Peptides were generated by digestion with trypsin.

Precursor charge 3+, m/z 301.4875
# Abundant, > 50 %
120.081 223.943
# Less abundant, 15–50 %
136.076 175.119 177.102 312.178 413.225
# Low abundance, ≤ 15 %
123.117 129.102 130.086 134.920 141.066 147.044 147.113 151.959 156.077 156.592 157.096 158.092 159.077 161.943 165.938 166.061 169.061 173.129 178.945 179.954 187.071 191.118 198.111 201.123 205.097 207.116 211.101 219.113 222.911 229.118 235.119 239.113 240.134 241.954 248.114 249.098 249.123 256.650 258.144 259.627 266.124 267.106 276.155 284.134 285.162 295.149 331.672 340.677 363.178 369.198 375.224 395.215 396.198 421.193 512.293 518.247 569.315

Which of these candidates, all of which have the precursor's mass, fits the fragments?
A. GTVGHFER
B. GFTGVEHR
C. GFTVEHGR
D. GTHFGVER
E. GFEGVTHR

Option E, GFEGVTHR. How many b and y ions does each candidate match? 3 for A, 4 for B, 3 for C, 2 for D and 10 for E.

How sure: near certain, 99%
Identified fragments: Imm-F (120.081); int(GV-CO) (129.102); y2++ (156.592); int(GV) (157.096); y1-NH3 (158.092); int(EG-CO) (159.077); int(EG-H2O) (169.061); int(VT-CO) (173.129); y1 (175.119); a2 (177.102); int(EG) (187.071); y3-H2O++ (198.111); int(VT) (201.123); b2 (205.097); y3++ (207.116); int(TH) (239.113); int(GVT-H2O) (240.134); y4++ (256.650); int(GVT) (258.144); y5-H2O++ (276.155); y5++ (285.162); y2-NH3 (295.149); y2 (312.178); y6-H2O++ (340.677); y3-H2O (395.215); y3-NH3 (396.198); y3 (413.225); y4 (512.293); y5 (569.315)